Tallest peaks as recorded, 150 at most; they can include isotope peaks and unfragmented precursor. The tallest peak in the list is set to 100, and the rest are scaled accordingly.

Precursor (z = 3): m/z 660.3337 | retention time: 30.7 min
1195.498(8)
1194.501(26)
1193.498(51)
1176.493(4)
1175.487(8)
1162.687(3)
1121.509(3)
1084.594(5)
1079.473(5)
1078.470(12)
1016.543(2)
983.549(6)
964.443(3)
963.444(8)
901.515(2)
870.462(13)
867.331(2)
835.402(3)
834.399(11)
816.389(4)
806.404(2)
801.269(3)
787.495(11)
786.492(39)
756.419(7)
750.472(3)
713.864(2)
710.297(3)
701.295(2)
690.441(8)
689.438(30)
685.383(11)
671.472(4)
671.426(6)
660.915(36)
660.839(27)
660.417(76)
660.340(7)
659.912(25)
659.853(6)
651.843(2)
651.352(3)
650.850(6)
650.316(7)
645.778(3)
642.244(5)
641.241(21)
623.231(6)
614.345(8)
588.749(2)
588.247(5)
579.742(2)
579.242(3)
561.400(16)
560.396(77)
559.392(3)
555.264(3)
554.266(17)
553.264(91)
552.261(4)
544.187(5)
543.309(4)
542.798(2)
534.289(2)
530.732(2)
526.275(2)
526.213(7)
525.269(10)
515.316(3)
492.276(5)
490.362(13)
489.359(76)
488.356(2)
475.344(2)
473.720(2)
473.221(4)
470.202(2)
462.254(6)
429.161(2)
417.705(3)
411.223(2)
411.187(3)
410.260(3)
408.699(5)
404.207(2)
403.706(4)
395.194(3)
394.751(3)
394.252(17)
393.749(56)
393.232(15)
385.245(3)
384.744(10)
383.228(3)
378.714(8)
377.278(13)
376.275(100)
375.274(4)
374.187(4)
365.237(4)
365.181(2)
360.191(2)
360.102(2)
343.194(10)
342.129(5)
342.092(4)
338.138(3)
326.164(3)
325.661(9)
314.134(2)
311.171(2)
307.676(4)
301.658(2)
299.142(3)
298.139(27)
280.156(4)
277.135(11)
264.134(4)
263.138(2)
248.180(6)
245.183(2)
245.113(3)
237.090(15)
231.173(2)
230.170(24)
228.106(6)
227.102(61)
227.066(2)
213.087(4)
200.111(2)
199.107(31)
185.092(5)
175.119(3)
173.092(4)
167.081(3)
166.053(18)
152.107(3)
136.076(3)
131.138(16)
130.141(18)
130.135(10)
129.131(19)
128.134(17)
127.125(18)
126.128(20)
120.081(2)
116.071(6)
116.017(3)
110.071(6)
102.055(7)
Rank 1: [TMT6plex]-YC[Carbamidomethyl]PPSEDDPEALK[TMT6plex]
Match probability: 99%
Also possible: none
Mods: a TMT 6/10/11-plex tag on the N-terminus, carbamidomethylation on C2 and a TMT 6/10/11-plex tag on K13; Molecular formula: C81[13C]8H137N17[15N]2O29S; Calculated mass: 1977.9759 Da; Precursor error: +1.7 ppm; Backbone bonds with an ion: 11 of 12; Species: Oceanidesulfovibrio marinus; Neutral mass: 1977.979 Da
Interpreted peaks:
376.28	y_1
489.36	y_2
245.18	y_2^2+
560.40	y_3
689.44	y_4
786.49	y_5
393.75	y_5^2+
901.52	y_6
1016.54	y_7
713.86	y_11^2+
393.23	b_1
553.26	b_2
650.32	b_3
834.40	b_5
963.44	b_6
1078.47	b_7
1193.50	b_8
671.43	y_4-H2O
384.74	y_5-H2O^2+
816.39	b_5-H2O
1175.49	b_8-H2O
365.24	a_1
525.27	a_2
806.40	a_5
167.08	int. PS-H2O
185.09	int. PS
199.11	int. PE-CO
213.09	int. DP
227.10	int. PE
298.14	int. PEA
314.13	int. PSE
342.09	int. EDD-H2O
342.13	int. DPE
360.10	int. EDD
411.19	int. PPSE
411.22	int. PEAL
429.16	int. PSED
526.21	int. PPSED
544.19	int. PSEDD
641.24	int. PPSEDD
102.06	imm(E)
136.08	imm(Y)
230.17	whole tag
126.13	reporter
127.13	reporter
128.13	reporter
129.13	reporter
130.14	reporter
130.14	reporter
131.14	reporter
200.11	int. PE-CO 13C
228.11	int. PE 13C
231.17	whole tag 13C
299.14	int. PEA 13C
377.28	y_1 13C
385.25	y_5-H2O^2+ 13C
394.25	y_5^2+ 13C
394.75	y_5^2+ 13C2
490.36	y_2 13C
526.28	a_2 13C
554.27	b_2 13C
561.40	y_3 13C
642.24	int. PPSEDD 13C
690.44	y_4 13C
787.50	y_5 13C
835.40	b_5 13C
964.44	b_6 13C
1079.47	b_7 13C
1176.49	b_8-H2O 13C
1194.50	b_8 13C
1195.50	b_8 13C2

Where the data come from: Sample organism: Oceanidesulfovibrio marinus. Experimental condition: run type: fraction series; strain: CS1; material: cells. Proteins were subjected to digestion with trypsin. Note that the data were acquired on Q Exactive Plus with HCD fragmentation.